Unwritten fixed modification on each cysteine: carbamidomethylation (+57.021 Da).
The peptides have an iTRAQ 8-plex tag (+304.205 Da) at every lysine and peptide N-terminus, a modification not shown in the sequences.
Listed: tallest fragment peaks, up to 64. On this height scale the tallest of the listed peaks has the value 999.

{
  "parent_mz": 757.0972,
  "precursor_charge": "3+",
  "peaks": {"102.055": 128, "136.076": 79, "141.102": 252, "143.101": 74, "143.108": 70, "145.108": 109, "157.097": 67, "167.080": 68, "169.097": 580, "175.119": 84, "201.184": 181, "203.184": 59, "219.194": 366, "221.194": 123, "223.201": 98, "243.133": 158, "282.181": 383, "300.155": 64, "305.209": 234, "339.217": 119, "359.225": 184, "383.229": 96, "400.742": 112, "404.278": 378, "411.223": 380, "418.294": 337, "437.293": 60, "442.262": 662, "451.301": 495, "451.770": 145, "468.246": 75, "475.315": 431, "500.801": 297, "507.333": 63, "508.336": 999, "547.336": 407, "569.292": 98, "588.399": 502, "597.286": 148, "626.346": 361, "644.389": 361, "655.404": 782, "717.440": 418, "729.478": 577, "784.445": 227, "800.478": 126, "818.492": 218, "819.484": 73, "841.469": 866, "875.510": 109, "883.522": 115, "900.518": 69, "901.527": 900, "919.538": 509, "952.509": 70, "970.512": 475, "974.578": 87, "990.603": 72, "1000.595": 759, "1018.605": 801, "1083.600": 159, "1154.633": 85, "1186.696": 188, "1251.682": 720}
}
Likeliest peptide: VAIETTVPALEGEFGK
How sure: confident, 99%
Modifications: only the fixed ones
Chemical formula: C89[13C]14H169N23[15N]2O31
Calculated monoisotopic mass: 2268.2827 Da
Error: -5.7 ppm
Intensity explained: 68%
Source protein: pyruvate, phosphate dikinase (PTTT1_LOCUS15500, A0A8J9X186)
Neutral mass: 2268.270 Da
Order not fixed by the main ion series: G15-K16
Assigned peaks:
- 508.336: y2
- 655.404: y3
- 784.445: y4
- 841.469: y5
- 970.512: y6
- 1083.600: y7
- 1154.633: y8
- 1251.682: y9
- 626.346: y9++
- 404.278: b1
- 475.315: b2
- 588.399: b3
- 717.440: b4
- 818.492: b5
- 919.538: b6
- 1018.605: b7
- 1186.696: b9
- 952.509: y6-H2O
- 800.478: b5-H2O
- 901.527: b6-H2O
- 1000.595: b7-H2O
- 141.102: internal PA-CO
- 169.097: internal PA
- 243.133: internal IE
- 282.181: internal PAL
- 300.155: internal LEG
- 411.223: internal PALE
- 468.246: internal PALEG
- 597.286: internal PALEGE
- 102.055: immonium E
- 305.209: whole tag

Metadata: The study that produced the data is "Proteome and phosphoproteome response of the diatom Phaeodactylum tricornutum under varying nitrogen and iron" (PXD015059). Sample: Phaeodactylum tricornutum. Sample conditions: material: cells. Protease: trypsin. MS/MS acquired on LTQ Orbitrap Velos.